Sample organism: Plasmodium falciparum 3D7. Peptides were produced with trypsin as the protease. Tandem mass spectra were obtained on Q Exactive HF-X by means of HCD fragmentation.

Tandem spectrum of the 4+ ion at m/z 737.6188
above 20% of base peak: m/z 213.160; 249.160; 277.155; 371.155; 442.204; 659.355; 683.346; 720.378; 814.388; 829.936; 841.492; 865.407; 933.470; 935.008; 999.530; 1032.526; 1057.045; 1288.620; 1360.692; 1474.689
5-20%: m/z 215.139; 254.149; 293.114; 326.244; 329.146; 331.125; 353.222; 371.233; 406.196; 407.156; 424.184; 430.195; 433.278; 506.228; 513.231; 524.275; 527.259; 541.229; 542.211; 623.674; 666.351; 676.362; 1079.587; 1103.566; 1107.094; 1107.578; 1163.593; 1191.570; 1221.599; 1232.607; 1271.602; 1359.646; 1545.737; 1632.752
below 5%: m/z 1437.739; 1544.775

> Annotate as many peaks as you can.
y4 = 433.278, y6 +NE = 676.362, y8 +EQ = 933.470, y9 +V = 1032.526, y10 +A = 1103.566, y11 +E = 1232.607, y12 +K = 1360.692, y15²⁺ +NAI = 829.936, y17²⁺ +PL = 935.008, y17³⁺ = 623.674, y18²⁺ +E = 999.530, y19²⁺ +D = 1057.045, y21²⁺ +NV = 1163.593, b2 +IY = 277.155, b3 +E = 406.196, b13 = 1474.689, b11-H2O = 1271.602, a2 = 249.160, internal-YE = 293.114, internal-DNV = 329.146, internal-TDN = 331.125, internal-TDNV = 430.195

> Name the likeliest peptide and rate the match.
IYETDNVDEPLNAIKEAVEQNESAKK
P(correct): 0.99

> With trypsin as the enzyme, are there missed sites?
Count: 2. Location: after K15 and K25.